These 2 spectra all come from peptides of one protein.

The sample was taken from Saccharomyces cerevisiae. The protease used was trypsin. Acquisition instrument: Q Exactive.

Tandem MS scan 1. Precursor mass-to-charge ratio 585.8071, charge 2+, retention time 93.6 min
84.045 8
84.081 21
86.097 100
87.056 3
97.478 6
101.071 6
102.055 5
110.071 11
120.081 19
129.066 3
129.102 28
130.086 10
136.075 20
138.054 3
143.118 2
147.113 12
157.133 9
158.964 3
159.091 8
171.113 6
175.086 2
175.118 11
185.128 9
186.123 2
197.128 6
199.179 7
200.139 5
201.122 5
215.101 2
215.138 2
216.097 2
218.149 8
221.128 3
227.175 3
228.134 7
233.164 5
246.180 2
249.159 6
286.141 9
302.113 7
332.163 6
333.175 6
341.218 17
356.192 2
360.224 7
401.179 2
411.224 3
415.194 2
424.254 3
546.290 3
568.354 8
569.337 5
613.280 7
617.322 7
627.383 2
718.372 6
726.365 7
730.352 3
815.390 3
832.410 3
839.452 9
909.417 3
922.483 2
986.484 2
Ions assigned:
  147.11 y1 +K
  411.22 y3 +YT
  613.28 y5 +SD
  726.37 y6 +L
  839.45 y7 +L
  986.48 y8 +M(ox)
  185.13 b2 +IA
  332.16 b3 +M(ox)
  129.10 y1-H2O
  130.09 y1-NH3
  922.48 y8-CH4SO
  157.13 a2
  84.08 immonium K-NH3
  86.10 immonium L/I
  136.08 immonium Y
ID: IAM(ox)LLSDYTK
How sure: secure, 99%

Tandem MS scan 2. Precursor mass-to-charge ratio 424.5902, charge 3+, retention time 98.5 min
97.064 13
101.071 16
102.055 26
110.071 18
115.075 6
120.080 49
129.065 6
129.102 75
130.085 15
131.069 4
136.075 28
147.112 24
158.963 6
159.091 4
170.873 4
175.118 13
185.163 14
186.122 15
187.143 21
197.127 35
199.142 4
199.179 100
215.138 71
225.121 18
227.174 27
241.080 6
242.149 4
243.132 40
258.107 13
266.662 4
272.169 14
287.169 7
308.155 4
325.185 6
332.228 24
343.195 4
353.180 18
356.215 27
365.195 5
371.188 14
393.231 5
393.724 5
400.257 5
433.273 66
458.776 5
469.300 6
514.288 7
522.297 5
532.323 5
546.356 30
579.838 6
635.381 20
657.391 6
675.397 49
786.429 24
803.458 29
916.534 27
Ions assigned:
  147.11 y1 +K
  332.23 y3 +GK
  433.27 y4 +T
  546.36 y5 +I
  675.40 y6 +E
  803.46 y7 +Q
  916.53 y8 +L
  458.78 y8++
  579.84 y10++ +LE
  227.17 b2 +LL
  356.22 b3 +E
  469.30 b4 +L
  129.10 y1-H2O
  130.09 y1-NH3
  657.39 y6-H2O
  786.43 y7-NH3
  393.23 y7-H2O++
  393.72 y7-NH3++
  514.29 y9-H2O++
  199.18 a2
  186.12 int(GK)
  187.14 int(IT-CO)
  197.13 int(IT-H2O)
  215.14 int(IT)
  225.12 int(LE-H2O)
  242.15 int(LQ)
  243.13 int(LE)
  258.11 int(QE)
  287.17 int(TGK)
  353.18 int(ELQ-H2O)
  371.19 int(ELQ)
  101.07 immonium Q
  102.06 immonium E
ID: LLELQEITGKK
How sure: secure, 99%

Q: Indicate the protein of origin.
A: Chromatin structure-remodeling complex protein RSC3 (RSC3, Q06639).

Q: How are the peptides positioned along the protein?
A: LLELQEITGKK (189-199), IAMLLSDYTK (759-768).

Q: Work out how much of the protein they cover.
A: In residues: 21 of 885, or 2%.